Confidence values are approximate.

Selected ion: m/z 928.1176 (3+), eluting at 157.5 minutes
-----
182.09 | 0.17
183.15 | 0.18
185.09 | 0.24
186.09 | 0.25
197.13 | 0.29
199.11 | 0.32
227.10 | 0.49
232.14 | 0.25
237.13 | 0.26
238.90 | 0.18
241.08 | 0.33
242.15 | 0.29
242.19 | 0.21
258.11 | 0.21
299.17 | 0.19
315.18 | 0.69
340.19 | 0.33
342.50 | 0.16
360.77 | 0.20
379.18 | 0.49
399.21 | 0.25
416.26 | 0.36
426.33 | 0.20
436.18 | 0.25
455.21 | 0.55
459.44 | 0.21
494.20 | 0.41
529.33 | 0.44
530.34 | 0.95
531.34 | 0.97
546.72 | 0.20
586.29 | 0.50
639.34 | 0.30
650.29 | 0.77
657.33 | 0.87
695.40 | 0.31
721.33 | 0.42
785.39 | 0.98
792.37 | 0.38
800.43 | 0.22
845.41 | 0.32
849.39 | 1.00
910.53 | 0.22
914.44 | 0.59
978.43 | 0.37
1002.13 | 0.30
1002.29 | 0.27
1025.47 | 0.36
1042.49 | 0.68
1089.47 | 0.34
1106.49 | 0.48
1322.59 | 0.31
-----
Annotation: 232.14 y2 +GR, 379.18 y3 +M(ox), 494.20 y4 +D, 650.29 y6 +GV, 721.33 y7 +A, 792.37 y8 +A, 849.39 y9 +G, 978.43 y10 +E, 1106.49 y11 +Q, 242.19 b2 +KI, 315.18 y3-64, 586.29 y6-64, 657.33 y7-64, 785.39 y9-64, 914.44 y10-64, 1042.49 y11-64, 1089.47 y11-17, 340.19 b6-17^2+, 258.11 internal-EGA, 299.17 internal-NAI, 436.18 internal-SYNA, 455.21 internal-PELD, 639.34 internal-PELDAL
Ranking:
  KIPELDALTM(ox)SYNAIQEGAAGVDM(ox)GR 0.90
Mods: oxidation on M10 and oxidation on M24; Chemical formula: C117H192N32O42S2; Share of listed intensity explained: 55%; Bond coverage: 10 of 25; Organism: Chlorobaculum tepidum; Residues the ladder does not order: K1-I2, P3-I15, G21-V22, G25-R26

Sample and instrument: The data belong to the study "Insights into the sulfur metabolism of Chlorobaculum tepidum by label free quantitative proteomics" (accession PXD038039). Biological source: Chlorobaculum tepidum TLS. Protease for the digest: trypsin. Fragmented by HCD.